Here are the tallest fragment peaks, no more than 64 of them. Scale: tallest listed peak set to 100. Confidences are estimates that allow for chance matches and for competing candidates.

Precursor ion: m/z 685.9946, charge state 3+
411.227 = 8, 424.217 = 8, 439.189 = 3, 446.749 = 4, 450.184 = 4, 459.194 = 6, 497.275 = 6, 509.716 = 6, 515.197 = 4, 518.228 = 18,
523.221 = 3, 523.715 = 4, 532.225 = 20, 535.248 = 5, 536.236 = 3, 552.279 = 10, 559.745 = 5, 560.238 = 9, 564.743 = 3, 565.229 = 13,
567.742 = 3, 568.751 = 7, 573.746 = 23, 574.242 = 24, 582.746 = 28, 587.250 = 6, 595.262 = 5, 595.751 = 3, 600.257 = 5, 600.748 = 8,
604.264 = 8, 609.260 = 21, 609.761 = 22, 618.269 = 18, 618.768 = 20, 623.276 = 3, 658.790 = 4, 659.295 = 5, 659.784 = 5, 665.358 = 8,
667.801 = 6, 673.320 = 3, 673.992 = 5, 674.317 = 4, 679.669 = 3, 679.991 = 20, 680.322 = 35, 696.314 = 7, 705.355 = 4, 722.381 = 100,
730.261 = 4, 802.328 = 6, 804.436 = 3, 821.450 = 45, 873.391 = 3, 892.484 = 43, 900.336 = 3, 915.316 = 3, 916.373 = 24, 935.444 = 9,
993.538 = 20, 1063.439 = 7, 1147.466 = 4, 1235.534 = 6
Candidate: SVDRN[+0.9840]NDNFTAVGIQYNK
Conf.: tentative
Next best: SVDRNN[+0.9840]DNFTAVGIQYNK (tentative)
The peaks do not settle the modification site.
Measured neutral mass: 2054.962 Da
Identified fragments for the first candidate:
411.227 = 8 = y7++, 424.217 = 8 = y3, 439.189 = 3 = unassigned, 446.749 = 4 = y8++, 450.184 = 4 = b8-NH3++, 459.194 = 6 = unassigned, 497.275 = 6 = y9++, 509.716 = 6 = unassigned, 515.197 = 4 = unassigned, 518.228 = 18 = unassigned,
523.221 = 3 = b9-H2O++, 523.715 = 4 = b9-NH3++, 532.225 = 20 = b9++, 535.248 = 5 = y4-NH3, 536.236 = 3 = unassigned, 552.279 = 10 = y4, 559.745 = 5 = unassigned, 560.238 = 9 = unassigned, 564.743 = 3 = unassigned, 565.229 = 13 = unassigned,
567.742 = 3 = unassigned, 568.751 = 7 = unassigned, 573.746 = 23 = b10-H2O++, 574.242 = 24 = b10-NH3++, 582.746 = 28 = b10++, 587.250 = 6 = unassigned, 595.262 = 5 = unassigned, 595.751 = 3 = unassigned, 600.257 = 5 = unassigned, 600.748 = 8 = unassigned,
604.264 = 8 = unassigned, 609.260 = 21 = b11-H2O++, 609.761 = 22 = b11-NH3++, 618.269 = 18 = b11++, 618.768 = 20 = b11++ M+1, 623.276 = 3 = unassigned, 658.790 = 4 = b12-H2O++, 659.295 = 5 = b12-NH3++, 659.784 = 5 = unassigned, 665.358 = 8 = y5,
667.801 = 6 = b12++, 673.320 = 3 = unassigned, 673.992 = 5 = unassigned, 674.317 = 4 = unassigned, 679.669 = 3 = unassigned, 679.991 = 20 = parent-H2O+++, 680.322 = 35 = parent-NH3+++, 696.314 = 7 = b13++, 705.355 = 4 = y6-NH3, 722.381 = 100 = y6,
730.261 = 4 = unassigned, 802.328 = 6 = b7, 804.436 = 3 = y7-NH3, 821.450 = 45 = y7, 873.391 = 3 = unassigned, 892.484 = 43 = y8, 900.336 = 3 = unassigned, 915.316 = 3 = unassigned, 916.373 = 24 = b8, 935.444 = 9 = y16++,
993.538 = 20 = y9, 1063.439 = 7 = b9, 1147.466 = 4 = b10-NH3, 1235.534 = 6 = b11

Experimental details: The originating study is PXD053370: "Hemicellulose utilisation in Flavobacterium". The biological material was derived from Flavobacterium sp. F52. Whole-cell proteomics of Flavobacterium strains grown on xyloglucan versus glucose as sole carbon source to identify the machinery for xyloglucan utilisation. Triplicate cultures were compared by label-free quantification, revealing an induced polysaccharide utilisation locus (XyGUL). Recorded for this sample: strain: DSM2064 (UW101); material: whole cells; medium: minimal A medium with xyloglucan. Digestion of the proteins employed trypsin. The spectra were recorded on Orbitrap Fusion.